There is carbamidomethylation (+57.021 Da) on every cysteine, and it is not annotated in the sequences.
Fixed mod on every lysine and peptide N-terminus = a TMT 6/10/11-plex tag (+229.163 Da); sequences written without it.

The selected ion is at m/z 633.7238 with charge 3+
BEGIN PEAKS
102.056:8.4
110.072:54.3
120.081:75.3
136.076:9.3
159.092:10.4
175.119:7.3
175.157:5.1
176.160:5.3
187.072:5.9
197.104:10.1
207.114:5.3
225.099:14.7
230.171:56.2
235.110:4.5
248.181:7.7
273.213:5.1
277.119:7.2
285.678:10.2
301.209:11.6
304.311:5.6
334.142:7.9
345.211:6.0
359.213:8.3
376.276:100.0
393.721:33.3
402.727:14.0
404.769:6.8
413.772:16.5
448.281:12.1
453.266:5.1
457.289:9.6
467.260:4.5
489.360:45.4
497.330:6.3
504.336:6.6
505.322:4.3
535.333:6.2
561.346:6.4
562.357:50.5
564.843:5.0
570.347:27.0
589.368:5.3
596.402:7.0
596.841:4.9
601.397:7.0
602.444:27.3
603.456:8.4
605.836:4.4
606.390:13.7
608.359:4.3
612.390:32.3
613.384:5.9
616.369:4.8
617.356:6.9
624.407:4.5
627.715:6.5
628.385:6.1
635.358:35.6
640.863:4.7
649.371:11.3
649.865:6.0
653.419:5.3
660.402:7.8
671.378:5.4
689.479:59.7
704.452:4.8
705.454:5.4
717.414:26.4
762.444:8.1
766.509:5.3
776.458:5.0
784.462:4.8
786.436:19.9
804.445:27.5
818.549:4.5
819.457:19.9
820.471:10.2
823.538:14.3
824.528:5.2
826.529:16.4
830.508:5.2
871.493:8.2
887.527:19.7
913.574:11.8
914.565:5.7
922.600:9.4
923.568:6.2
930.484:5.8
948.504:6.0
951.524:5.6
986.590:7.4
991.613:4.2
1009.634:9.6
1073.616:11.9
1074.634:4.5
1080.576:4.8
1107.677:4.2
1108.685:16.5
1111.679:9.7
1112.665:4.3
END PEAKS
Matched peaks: 376.276 = y1 +K, 489.360 = y2 +L, 602.444 = y3 +I, 689.479 = y4 +S, 826.529 = y5 +H, 413.772 = y5 2+, 913.574 = y6 +S, 457.289 = y6 2+, 535.333 = y8 2+ +GV, 660.402 = b4, 717.414 = b5 +G, 830.508 = b6 +L, 887.527 = b7 +G, 986.590 = b8 +V, 1073.616 = b9 +S, 605.836 = b10 2+ +H, 649.371 = b11 2+ +S, 762.444 = b13 2+ +IL, 404.769 = y5-H2O 2+, 448.281 = y6-H2O 2+, 497.330 = b3-CH4SO, 653.419 = b5-CH4SO, 766.509 = b6-CH4SO, 596.841 = b10-H2O 2+, 612.390 = prec-CH4SO 3+, 627.715 = prec-H2O 3+, 110.072 = imm H, 230.171 = cleaved tag
Match: M(ox)ALVGLGVSHSILK, probability 99%
Mods: oxidation on M1; Formula: C80[13C]8H153N19[15N]2O22S; Backbone bonds with an ion: 10 of 13; Protein's organism: Rattus norvegicus; Neutral mass: 1898.150 Da; Order not shown by the fragments: M1-V4

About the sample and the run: The sample was prepared from Rattus norvegicus. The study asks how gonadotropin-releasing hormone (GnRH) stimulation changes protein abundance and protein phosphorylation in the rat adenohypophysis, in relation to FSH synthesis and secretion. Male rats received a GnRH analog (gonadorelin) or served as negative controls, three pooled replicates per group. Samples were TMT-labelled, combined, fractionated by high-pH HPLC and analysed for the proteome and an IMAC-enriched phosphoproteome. The sample: material: adenohypophysis; multiplexed conditions: negative control and GnRH (gonadorelin) treated. The proteins were cleaved with trypsin. The mass spectrometer used was Q Exactive HF, with HCD as the fragmentation method.